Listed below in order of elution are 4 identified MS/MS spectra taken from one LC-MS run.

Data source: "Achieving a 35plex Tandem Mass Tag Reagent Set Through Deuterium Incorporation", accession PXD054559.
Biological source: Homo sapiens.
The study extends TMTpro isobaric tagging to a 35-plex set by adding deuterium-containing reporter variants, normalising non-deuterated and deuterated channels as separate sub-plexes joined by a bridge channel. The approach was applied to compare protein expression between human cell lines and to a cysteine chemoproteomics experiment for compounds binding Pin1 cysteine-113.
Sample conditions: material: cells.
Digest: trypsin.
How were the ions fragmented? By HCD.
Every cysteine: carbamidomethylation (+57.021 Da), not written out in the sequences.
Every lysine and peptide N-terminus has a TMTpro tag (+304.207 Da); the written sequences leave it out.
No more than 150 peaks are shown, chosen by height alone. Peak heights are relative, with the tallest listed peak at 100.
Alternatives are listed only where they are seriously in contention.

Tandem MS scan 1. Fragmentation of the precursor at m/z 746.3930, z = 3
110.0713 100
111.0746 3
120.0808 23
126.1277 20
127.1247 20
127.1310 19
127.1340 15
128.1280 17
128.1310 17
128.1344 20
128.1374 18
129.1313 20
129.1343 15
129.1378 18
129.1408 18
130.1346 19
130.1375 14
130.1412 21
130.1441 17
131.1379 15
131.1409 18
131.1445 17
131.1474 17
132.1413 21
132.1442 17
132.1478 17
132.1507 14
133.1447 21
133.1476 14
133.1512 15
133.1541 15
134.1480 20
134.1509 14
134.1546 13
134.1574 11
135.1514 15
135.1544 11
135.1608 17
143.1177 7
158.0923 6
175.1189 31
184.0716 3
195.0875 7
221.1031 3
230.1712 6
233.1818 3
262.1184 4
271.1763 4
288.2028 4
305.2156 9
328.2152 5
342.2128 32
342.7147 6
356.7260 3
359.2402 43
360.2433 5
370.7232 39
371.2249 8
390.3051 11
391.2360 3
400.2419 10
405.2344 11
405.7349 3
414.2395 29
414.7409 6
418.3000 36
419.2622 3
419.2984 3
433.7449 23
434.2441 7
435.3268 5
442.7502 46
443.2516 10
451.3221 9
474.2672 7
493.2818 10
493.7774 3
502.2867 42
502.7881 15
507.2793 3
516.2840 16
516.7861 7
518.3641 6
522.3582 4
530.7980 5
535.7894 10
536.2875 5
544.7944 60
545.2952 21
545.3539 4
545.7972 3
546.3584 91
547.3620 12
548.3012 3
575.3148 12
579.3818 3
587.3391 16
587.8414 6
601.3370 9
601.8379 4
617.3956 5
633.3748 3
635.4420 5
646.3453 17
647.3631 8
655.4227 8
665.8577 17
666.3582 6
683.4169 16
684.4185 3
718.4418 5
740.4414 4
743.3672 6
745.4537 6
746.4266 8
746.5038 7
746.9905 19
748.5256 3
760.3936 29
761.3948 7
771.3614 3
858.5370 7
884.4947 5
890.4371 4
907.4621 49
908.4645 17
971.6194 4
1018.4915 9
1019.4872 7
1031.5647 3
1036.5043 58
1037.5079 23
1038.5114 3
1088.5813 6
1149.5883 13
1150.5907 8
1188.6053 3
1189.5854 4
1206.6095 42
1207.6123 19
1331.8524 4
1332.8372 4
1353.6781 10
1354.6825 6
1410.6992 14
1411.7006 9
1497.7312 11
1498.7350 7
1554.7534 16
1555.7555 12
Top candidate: IQHGSGFGIEFNATDALR
Match confidence: secure
Modified residues: only the fixed ones
Calculated mass: 2236.1561 Da
Species: Homo sapiens
Explained peaks:
110.0713: immonium H
111.0746: immonium H isotope
120.0808: immonium F
126.1277: reporter ion
127.1247: reporter ion
127.1310: reporter ion
127.1340: reporter ion
128.1280: reporter ion
128.1310: reporter ion
128.1344: reporter ion
128.1374: reporter ion
129.1313: reporter ion
129.1343: reporter ion
129.1378: reporter ion
129.1408: reporter ion
130.1346: reporter ion
130.1375: reporter ion
130.1412: reporter ion
130.1441: reporter ion
131.1379: reporter ion
131.1409: reporter ion
131.1445: reporter ion
131.1474: reporter ion
132.1413: reporter ion
132.1442: reporter ion
132.1478: reporter ion
132.1507: reporter ion
133.1447: reporter ion
133.1476: reporter ion
133.1512: reporter ion
133.1541: reporter ion
134.1480: reporter ion
134.1509: reporter ion
134.1546: reporter ion
134.1574: reporter ion
135.1514: reporter ion
135.1544: reporter ion
135.1608: reporter ion
158.0923: y1-NH3
175.1189: y1
195.0875: int(HG)
262.1184: int(FN)
271.1763: y2-NH3
288.2028: y2
305.2156: cleaved tag
342.2128: b3 2+
342.7147: b3 2+ isotope
359.2402: y3
360.2433: y3 isotope
370.7232: b4 2+
371.2249: b4 2+ isotope
390.3051: a1
405.2344: b5-H2O 2+
405.7349: b5-H2O 2+ isotope
414.2395: b5 2+
414.7409: b5 2+ isotope
418.3000: b1
433.7449: b6-H2O 2+
434.2441: b6-H2O 2+ isotope
442.7502: b6 2+
443.2516: b6 2+ isotope
474.2672: y4
507.2793: b7-H2O 2+
516.2840: b7 2+
516.7861: b7 2+ isotope
518.3641: a2
535.7894: b8-H2O 2+
536.2875: b8-H2O 2+ isotope
544.7944: b8 2+
545.2952: b8 2+ isotope
545.7972: b8 2+ 2nd isotope
546.3584: b2
547.3620: b2 isotope
575.3148: y5
601.3370: b9 2+
601.8379: b9 2+ isotope
646.3453: y6
655.4227: a3
665.8577: b10 2+
666.3582: b10 2+ isotope
683.4169: b3
684.4185: b3 isotope
740.4414: b4
743.3672: y7-NH3
760.3936: y7
761.3948: y7 isotope
884.4947: b6
890.4371: y8-NH3
907.4621: y8
908.4645: y8 isotope
1018.4915: y9-H2O
1019.4872: y9-H2O isotope
1031.5647: b7
1036.5043: y9
1037.5079: y9 isotope
1038.5114: y9 2nd isotope
1088.5813: b8
1149.5883: y10
1150.5907: y10 isotope
1188.6053: y11-H2O
1189.5854: y11-NH3
1206.6095: y11
1207.6123: y11 isotope
1353.6781: y12
1354.6825: y12 isotope
1410.6992: y13
1411.7006: y13 isotope
1497.7312: y14
1498.7350: y14 isotope
1554.7534: y15
1555.7555: y15 isotope

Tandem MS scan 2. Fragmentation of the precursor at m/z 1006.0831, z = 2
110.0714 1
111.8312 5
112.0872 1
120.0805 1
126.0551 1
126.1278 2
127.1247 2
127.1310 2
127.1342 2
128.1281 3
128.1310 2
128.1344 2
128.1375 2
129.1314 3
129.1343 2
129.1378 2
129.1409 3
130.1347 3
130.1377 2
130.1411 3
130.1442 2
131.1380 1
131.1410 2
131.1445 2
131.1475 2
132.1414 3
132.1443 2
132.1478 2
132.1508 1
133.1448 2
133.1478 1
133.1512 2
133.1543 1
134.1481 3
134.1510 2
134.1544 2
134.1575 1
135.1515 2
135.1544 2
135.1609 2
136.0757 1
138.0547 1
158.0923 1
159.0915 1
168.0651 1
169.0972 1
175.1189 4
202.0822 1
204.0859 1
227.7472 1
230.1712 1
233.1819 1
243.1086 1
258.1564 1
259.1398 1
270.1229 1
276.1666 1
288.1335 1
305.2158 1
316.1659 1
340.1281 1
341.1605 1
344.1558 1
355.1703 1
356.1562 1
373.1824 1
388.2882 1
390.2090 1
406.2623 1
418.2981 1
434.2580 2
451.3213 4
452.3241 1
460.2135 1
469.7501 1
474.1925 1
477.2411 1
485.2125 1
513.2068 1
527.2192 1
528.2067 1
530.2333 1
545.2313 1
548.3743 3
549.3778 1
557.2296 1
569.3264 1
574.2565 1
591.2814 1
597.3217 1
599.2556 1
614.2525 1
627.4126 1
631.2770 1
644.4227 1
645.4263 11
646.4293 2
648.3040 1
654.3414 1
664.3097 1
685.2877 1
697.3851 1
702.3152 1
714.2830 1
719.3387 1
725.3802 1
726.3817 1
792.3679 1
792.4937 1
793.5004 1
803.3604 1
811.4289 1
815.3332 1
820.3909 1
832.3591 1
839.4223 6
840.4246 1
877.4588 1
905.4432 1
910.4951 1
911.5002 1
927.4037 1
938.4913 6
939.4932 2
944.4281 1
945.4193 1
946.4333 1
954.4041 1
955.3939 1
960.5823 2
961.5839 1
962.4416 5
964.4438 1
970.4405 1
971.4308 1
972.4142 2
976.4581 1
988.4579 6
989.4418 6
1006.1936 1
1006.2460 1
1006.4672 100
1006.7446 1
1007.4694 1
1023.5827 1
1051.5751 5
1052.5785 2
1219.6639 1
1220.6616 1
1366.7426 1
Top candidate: EYGANVLPAFPPK
Match confidence: secure
Modified residues: only the fixed ones
Calculated mass: 2010.1435 Da
Species: Homo sapiens
Explained peaks:
120.0805: immonium F
126.1278: reporter ion
127.1247: reporter ion
127.1310: reporter ion
127.1342: reporter ion
128.1281: reporter ion
128.1310: reporter ion
128.1344: reporter ion
128.1375: reporter ion
129.1314: reporter ion
129.1343: reporter ion
129.1378: reporter ion
129.1409: reporter ion
130.1347: reporter ion
130.1377: reporter ion
130.1411: reporter ion
130.1442: reporter ion
131.1380: reporter ion
131.1410: reporter ion
131.1445: reporter ion
131.1475: reporter ion
132.1414: reporter ion
132.1443: reporter ion
132.1478: reporter ion
132.1508: reporter ion
133.1448: reporter ion
133.1478: reporter ion
133.1512: reporter ion
133.1543: reporter ion
134.1481: reporter ion
134.1510: reporter ion
134.1544: reporter ion
134.1575: reporter ion
135.1515: reporter ion
135.1544: reporter ion
135.1609: reporter ion
136.0757: immonium Y
169.0972: int(PA)
243.1086: int(GAN)
305.2158: cleaved tag
316.1659: int(PAF)
406.2623: a1
434.2580: b1
451.3213: y1
452.3241: y1 isotope
548.3743: y2
549.3778: y2 isotope
569.3264: a2
597.3217: b2
627.4126: y3-H2O
645.4263: y3
646.4293: y3 isotope
654.3414: b3
697.3851: a4
725.3802: b4
726.3817: b4 isotope
792.4937: y4
793.5004: y4 isotope
811.4289: a5
839.4223: b5
840.4246: b5 isotope
910.4951: a6
911.5002: a6 isotope
938.4913: b6
939.4932: b6 isotope
960.5823: y6
961.5839: y6 isotope
1023.5827: a7
1051.5751: b7
1052.5785: b7 isotope
1219.6639: b9
1220.6616: b9 isotope
1366.7426: b10

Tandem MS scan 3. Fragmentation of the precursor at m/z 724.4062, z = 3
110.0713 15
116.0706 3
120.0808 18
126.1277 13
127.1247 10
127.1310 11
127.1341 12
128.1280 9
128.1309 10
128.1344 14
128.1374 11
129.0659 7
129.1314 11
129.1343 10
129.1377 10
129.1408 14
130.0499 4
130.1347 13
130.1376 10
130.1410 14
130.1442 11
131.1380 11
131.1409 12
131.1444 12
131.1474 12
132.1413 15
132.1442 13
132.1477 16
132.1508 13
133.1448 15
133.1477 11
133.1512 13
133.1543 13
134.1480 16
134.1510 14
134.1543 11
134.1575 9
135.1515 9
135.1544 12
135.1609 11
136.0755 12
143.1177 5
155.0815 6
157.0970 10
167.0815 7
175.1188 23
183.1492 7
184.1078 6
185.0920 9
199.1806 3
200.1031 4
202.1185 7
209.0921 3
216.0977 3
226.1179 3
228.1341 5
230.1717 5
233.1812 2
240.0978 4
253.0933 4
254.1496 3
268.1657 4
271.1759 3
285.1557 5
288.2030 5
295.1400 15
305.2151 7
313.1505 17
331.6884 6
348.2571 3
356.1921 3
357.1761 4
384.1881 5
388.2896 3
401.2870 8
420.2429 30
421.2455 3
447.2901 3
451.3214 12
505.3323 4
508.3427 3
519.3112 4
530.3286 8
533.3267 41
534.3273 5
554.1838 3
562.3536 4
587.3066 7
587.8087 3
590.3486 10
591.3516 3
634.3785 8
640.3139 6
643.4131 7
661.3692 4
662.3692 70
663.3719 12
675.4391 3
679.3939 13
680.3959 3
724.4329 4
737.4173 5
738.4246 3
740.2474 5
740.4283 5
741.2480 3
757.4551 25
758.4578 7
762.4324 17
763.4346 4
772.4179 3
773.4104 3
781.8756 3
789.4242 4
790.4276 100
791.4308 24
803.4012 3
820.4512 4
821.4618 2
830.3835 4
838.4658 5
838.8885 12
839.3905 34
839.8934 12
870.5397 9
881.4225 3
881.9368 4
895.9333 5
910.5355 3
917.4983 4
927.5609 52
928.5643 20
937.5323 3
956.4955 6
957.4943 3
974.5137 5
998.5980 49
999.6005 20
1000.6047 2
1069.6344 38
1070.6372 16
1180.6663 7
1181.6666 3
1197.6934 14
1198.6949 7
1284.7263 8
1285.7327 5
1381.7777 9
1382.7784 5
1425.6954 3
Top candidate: DLEQPSQAAGINLEIIR
Match confidence: secure
Modified residues: only the fixed ones
Calculated mass: 2170.1918 Da
Species: Homo sapiens
Explained peaks:
126.1277: reporter ion
127.1247: reporter ion
127.1310: reporter ion
127.1341: reporter ion
128.1280: reporter ion
128.1309: reporter ion
128.1344: reporter ion
128.1374: reporter ion
129.0659: int(AG)
129.1314: reporter ion
129.1343: reporter ion
129.1377: reporter ion
129.1408: reporter ion
130.1347: reporter ion
130.1376: reporter ion
130.1410: reporter ion
130.1442: reporter ion
131.1380: reporter ion
131.1409: reporter ion
131.1444: reporter ion
131.1474: reporter ion
132.1413: reporter ion
132.1442: reporter ion
132.1477: reporter ion
132.1508: reporter ion
133.1448: reporter ion
133.1477: reporter ion
133.1512: reporter ion
133.1543: reporter ion
134.1480: reporter ion
134.1510: reporter ion
134.1543: reporter ion
134.1575: reporter ion
135.1515: reporter ion
135.1544: reporter ion
135.1609: reporter ion
157.0970: int(PS-CO)
167.0815: int(PS-H2O)
175.1188: y1
185.0920: int(PS)
200.1031: int(QA)
216.0977: int(SQ)
226.1179: int(QP)
228.1341: int(IN)
271.1759: y2-NH3
285.1557: int(GIN)
288.2030: y2
295.1400: int(QPS-H2O)
305.2151: cleaved tag
313.1505: int(QPS)
356.1921: int(AGIN)
357.1761: int(NLE)
384.1881: int(PSQA)
401.2870: y3
420.2429: b1
421.2455: b1 isotope
505.3323: a2
530.3286: y4
533.3267: b2
534.3273: b2 isotope
590.3486: y11-H2O 2+
634.3785: a3
643.4131: y5
662.3692: b3
663.3719: b3 isotope
740.4283: y6-NH3
757.4551: y6
758.4578: y6 isotope
762.4324: a4
763.4346: a4 isotope
772.4179: b4-H2O
790.4276: b4
791.4308: b4 isotope
870.5397: y7
910.5355: y8-NH3
927.5609: y8
928.5643: y8 isotope
956.4955: b6-H2O
957.4943: b6-H2O isotope
974.5137: b6
998.5980: y9
999.6005: y9 isotope
1000.6047: y9 2nd isotope
1069.6344: y10
1070.6372: y10 isotope
1180.6663: y11-NH3
1181.6666: y11-NH3 isotope
1197.6934: y11
1198.6949: y11 isotope
1284.7263: y12
1285.7327: y12 isotope
1381.7777: y13
1382.7784: y13 isotope

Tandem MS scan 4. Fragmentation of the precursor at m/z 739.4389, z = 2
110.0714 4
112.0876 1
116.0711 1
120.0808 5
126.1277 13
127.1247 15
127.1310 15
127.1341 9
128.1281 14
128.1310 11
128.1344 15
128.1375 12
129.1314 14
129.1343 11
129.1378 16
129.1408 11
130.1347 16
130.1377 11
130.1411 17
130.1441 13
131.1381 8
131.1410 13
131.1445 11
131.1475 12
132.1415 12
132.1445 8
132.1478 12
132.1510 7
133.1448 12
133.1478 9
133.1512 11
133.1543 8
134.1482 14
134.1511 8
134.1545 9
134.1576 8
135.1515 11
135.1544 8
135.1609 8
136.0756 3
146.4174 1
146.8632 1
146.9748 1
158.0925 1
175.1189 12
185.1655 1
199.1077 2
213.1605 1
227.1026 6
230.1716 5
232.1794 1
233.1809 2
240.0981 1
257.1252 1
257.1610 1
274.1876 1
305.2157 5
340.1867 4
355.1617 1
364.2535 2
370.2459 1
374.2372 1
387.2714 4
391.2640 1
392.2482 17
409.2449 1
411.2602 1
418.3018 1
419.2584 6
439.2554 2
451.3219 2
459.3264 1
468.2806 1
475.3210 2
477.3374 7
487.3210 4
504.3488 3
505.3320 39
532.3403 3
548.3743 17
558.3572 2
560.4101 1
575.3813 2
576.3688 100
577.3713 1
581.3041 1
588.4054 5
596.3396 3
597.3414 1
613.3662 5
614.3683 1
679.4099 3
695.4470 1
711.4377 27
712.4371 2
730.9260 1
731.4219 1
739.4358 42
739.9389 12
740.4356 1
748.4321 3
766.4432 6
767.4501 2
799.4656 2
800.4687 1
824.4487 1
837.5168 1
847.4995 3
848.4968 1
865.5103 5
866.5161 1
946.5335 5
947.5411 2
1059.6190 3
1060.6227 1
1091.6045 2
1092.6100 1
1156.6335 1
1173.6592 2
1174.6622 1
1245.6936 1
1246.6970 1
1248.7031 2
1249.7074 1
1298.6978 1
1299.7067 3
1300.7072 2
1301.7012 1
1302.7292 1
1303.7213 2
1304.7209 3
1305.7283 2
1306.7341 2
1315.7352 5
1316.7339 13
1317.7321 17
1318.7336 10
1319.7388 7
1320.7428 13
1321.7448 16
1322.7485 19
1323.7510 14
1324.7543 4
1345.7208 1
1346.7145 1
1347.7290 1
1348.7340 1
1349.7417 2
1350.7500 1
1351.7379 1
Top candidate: NIFSVPEIVR
Match confidence: secure
Modified residues: only the fixed ones
Calculated mass: 1476.8625 Da
Species: Homo sapiens
Explained peaks:
112.0876: immonium R-NH3
120.0808: immonium F
126.1277: reporter ion
127.1247: reporter ion
127.1310: reporter ion
127.1341: reporter ion
128.1281: reporter ion
128.1310: reporter ion
128.1344: reporter ion
128.1375: reporter ion
129.1314: reporter ion
129.1343: reporter ion
129.1378: reporter ion
129.1408: reporter ion
130.1347: reporter ion
130.1377: reporter ion
130.1411: reporter ion
130.1441: reporter ion
131.1381: reporter ion
131.1410: reporter ion
131.1445: reporter ion
131.1475: reporter ion
132.1415: reporter ion
132.1445: reporter ion
132.1478: reporter ion
132.1510: reporter ion
133.1448: reporter ion
133.1478: reporter ion
133.1512: reporter ion
133.1543: reporter ion
134.1482: reporter ion
134.1511: reporter ion
134.1545: reporter ion
134.1576: reporter ion
135.1515: reporter ion
135.1544: reporter ion
135.1609: reporter ion
158.0925: y1-NH3
175.1189: y1
257.1610: y2-NH3
274.1876: y2
305.2157: cleaved tag
370.2459: y3-NH3
387.2714: y3
391.2640: a1
419.2584: b1
504.3488: a2
532.3403: b2
596.3396: y5-NH3
597.3414: y5-NH3 isotope
613.3662: y5
614.3683: y5 isotope
679.4099: b3
730.9260: prec-NH3 2+
731.4219: prec-NH3 2+ isotope
739.4358: prec 2+
739.9389: prec 2+ isotope
740.4356: prec 2+ 2nd isotope
748.4321: b4-H2O
766.4432: b4
767.4501: b4 isotope
799.4656: y7
800.4687: y7 isotope
837.5168: a5
847.4995: b5-H2O
848.4968: b5-H2O isotope
865.5103: b5
866.5161: b5 isotope
946.5335: y8
947.5411: y8 isotope
1059.6190: y9
1060.6227: y9 isotope
1091.6045: b7
1092.6100: b7 isotope